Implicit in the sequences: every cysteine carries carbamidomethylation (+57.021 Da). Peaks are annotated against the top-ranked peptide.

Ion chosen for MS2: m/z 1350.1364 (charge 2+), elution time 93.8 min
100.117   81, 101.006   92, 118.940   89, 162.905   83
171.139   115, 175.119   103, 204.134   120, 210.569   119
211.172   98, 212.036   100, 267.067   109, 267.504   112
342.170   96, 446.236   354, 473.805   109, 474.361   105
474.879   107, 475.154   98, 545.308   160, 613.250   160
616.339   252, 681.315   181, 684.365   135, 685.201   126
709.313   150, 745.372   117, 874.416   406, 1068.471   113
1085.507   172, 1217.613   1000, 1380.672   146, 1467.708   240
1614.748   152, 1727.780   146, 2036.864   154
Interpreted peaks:
y2	204.134
y4	446.236
y5	545.308
b6-H2O	613.250
y6	616.339
y7	745.372
y8	874.416
b10	1085.507
y11	1217.613
y12	1380.672
y13	1467.708
y14	1614.748
Top candidate: ESVNNSLNNLM(ox)SYPFVEEAVNQGK (confidence 0.90)
Modifications: oxidation on M11
Chemical formula: C115H179N31O42S
Calculated monoisotopic mass: 2698.2545 Da
Matched intensity: 56%
Bond coverage: 10 of 23
Stretches of unproven order: E1-L10, P14-V16, N21-Q22, G23-K24

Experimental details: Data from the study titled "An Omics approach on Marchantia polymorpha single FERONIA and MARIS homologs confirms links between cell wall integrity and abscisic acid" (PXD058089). The sample material stems from Marchantia polymorpha. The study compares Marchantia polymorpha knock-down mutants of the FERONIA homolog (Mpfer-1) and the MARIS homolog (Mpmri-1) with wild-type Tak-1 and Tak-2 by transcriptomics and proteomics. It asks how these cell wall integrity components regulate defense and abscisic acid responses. Sample conditions: run type: fraction series; material: thallus with rhizoids; pooled conditions: Tak-1, Tak-2, Mpfer-1, Mpmri-1; extract: strong cation exchange fractionation; fraction: SCX fraction 6. Enzyme used for proteolysis: trypsin. The peptide ions were fragmented by HCD; the mass spectrometer was Q Exactive Plus.